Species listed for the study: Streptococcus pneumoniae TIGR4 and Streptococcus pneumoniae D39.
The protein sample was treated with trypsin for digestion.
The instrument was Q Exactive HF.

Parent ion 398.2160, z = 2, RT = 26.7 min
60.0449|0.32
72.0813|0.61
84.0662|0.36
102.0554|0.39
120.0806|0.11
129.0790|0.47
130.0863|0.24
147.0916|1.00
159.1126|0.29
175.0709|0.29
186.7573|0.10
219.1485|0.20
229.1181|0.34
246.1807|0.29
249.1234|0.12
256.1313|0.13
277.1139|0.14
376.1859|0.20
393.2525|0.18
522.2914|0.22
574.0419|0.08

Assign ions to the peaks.
60.0449 a1+ | 72.0813 Imm-V | 102.0554 Imm-E | 120.0806 Imm-F | 130.0863 y1-NH3+ | 175.0709 b2+ | 246.1807 y2+ | 256.1313 b3-H2O+ | 376.1859 VEF internal | 393.2525 y3+ | 522.2914 y4+

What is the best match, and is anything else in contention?
SSVEFVK
Est. probability: 98%

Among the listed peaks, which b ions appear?
b2.

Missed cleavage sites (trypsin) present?
No missed sites.

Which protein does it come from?
Oligopeptide-binding protein AmiA (amiA, P18791, Streptococcus pneumoniae), residues 229 to 235.

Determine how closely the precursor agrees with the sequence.
Calculated m/z: 398.2160; error: 0.0 ppm.